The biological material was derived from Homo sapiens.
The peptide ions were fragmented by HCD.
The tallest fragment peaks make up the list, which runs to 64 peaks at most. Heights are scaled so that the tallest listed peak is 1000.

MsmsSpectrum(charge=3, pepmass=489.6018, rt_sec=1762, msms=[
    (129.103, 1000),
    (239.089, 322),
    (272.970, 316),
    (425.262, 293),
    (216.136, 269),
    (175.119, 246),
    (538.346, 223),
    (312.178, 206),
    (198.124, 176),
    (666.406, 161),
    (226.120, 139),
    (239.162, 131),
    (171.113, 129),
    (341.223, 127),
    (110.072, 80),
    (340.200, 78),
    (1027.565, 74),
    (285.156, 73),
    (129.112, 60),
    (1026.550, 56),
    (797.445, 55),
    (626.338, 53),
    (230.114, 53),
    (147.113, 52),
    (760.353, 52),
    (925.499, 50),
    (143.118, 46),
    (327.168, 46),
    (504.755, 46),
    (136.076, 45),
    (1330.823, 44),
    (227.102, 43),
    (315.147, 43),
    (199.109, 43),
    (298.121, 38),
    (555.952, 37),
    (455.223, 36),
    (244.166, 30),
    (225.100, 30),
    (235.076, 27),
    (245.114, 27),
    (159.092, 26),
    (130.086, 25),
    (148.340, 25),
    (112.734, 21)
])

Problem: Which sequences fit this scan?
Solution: SKPQTQMQLIHR 98%

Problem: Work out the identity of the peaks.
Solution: 110.07 imm H, 175.12 y1, 198.12 b2-H2O, 199.11 b2-NH3, 216.14 b2, 312.18 y2, 327.17 b6-NH3++, 425.26 y3, 455.22 int(PQTQ), 538.35 y4, 626.34 y10++, 666.41 y5, 797.45 y6, 925.50 y7, 1026.55 y8

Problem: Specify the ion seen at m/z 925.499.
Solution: The ion observed at m/z 925.499 is y7. It represents the last 7 residues (QMQLIHR), charge 1+.

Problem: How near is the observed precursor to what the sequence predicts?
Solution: Taking 489.6014 as the calculated m/z, the error equals +0.8 ppm.

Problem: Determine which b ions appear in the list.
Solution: b2.

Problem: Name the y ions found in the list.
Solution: y1, y2, y3, y4, y5, y6, y7, y8 and y10.